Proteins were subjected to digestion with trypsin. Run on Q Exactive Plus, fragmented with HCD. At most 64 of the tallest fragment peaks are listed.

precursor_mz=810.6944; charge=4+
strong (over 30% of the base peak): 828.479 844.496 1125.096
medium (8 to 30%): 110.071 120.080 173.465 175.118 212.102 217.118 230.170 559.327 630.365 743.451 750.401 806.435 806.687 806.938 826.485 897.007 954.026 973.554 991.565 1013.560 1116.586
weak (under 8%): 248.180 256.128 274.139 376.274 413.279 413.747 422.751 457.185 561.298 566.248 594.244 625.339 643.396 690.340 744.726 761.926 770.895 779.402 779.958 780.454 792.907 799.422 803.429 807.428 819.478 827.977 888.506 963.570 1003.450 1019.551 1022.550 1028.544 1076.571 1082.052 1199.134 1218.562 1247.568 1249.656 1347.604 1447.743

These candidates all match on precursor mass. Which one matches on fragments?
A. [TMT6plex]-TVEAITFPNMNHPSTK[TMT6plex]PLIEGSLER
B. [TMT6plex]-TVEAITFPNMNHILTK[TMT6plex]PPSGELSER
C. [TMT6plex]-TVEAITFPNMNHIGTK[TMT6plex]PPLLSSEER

Candidate A, [TMT6plex]-TVEAITFPNMNHPSTK[TMT6plex]PLIEGSLER. Looking at matched b and y ions, we get 22 for A, 18 for B and 17 for C.

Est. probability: 99%
Fragment ions: immonium H at 110.07, immonium F at 120.08, y1 at 175.12, int(PN) at 212.10, cleaved tag at 230.17, int(PNMN) at 457.19, b3 at 559.33, y5 at 561.30, int(PNMNH) at 594.24, b4 at 630.37, int(PSTK[TMT6plex]) at 643.40, y6 at 690.34, b5 at 743.45, y18+++ at 750.40, y12++ at 779.96, y12++ isotope at 780.45, b12++ at 792.91, y19+++ at 799.42, y7 at 803.43, prec-NH3++++ at 806.44, prec-NH3++++ isotope at 806.69, prec-NH3++++ 2nd isotope at 806.94, y13-H2O++ at 819.48, b6-H2O at 826.49, y13++ at 828.48, b6 at 844.50, y14++ at 897.01, y15++ at 954.03, a7 at 963.57, b7-H2O at 973.55, b7 at 991.57, y9 at 1013.56, y16++ at 1019.55, b24+++ at 1022.55, y17++ at 1076.57, y18-NH3++ at 1116.59, y18++ at 1125.10, b11 at 1447.74